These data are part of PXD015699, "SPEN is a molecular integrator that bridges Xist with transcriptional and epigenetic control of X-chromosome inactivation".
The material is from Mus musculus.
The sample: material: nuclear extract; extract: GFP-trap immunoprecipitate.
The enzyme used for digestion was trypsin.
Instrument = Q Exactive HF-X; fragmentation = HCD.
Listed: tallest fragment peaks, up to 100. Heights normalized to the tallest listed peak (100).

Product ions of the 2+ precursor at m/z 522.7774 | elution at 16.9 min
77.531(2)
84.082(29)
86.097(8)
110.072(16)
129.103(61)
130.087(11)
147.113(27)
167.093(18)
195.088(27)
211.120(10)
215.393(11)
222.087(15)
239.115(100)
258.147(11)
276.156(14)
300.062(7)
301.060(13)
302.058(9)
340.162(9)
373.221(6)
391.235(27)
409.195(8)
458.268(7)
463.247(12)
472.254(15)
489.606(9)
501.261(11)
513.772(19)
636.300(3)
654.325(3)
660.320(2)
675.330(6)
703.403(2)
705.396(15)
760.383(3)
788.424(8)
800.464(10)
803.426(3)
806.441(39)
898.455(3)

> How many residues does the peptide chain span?
A total of 9 residues.

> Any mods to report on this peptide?
No, nothing to report.

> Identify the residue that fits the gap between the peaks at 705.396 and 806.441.
The gap comes to 101.045. The residue that fits is threonine (T), residue mass 101.048.

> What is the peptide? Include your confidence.
1) THTGEKPFK - confident

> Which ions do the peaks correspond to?
84.082 is immonium K-17; 110.072 is immonium H; 129.103 is y1-18; 130.087 is y1-17; 147.113 is y1; 211.120 is a2; 239.115 is b2; 258.147 is int. EK; 340.162 is b3; 373.221 is y3-18; 391.235 is y3; 463.247 is y8-18^2+; 472.254 is y8^2+; 513.772 is precursor-18^2+; 654.325 is b6; 705.396 is y6; 806.441 is y7

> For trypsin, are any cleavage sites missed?
It has none.

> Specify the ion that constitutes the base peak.
The signal at m/z 239.115 corresponds to b2, namely the first 2 residues (TH), charge 1+.